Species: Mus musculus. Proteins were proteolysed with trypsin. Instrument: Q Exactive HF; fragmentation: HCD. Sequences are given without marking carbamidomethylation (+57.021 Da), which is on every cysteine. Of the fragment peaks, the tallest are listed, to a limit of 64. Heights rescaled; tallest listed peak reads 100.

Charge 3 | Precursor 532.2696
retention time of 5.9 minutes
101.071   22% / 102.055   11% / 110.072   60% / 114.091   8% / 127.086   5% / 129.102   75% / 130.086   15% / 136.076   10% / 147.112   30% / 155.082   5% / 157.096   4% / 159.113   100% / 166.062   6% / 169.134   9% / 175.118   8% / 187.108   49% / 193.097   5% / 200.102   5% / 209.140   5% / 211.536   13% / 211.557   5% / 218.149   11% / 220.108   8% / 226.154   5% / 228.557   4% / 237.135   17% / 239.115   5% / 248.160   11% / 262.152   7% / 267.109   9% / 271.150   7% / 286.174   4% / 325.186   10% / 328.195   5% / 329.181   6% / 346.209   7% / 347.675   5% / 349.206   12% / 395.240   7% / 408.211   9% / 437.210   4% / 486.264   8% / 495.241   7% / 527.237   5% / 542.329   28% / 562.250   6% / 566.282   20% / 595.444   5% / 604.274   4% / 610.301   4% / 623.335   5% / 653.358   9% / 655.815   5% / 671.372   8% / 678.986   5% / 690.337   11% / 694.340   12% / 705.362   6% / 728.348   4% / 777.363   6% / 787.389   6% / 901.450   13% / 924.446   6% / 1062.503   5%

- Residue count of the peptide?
  Number of residues: 14.

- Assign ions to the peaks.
  147.112: y1 +K
218.149: y2 +A
346.209: y3 +Q
542.329: y5 +PV
671.372: y6 +E
901.450: y8 +TE
271.150: b2 +NR
408.211: b3 +H
495.241: b4 +S
566.282: b5 +A
694.340: b6 +Q
347.675: b6++
924.446: b8 +TE
527.237: b9++ +E
129.102: y1-H2O
130.086: y1-NH3
329.181: y3-NH3
653.358: y6-H2O
239.115: b4-H2O++
777.363: b7-H2O
325.186: internal PVQ
101.071: Q immonium
102.055: E immonium
110.072: H immonium

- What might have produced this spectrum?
  NRHSAQTEEPVQAK (confidence 0.99)

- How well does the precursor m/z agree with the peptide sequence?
  Theory gives m/z 532.2693; the error is then +0.7 ppm.

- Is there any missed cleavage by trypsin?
  Missed sites: 1, after R2.

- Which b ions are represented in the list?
  b2, b3, b4, b5, b6, b8 and b9.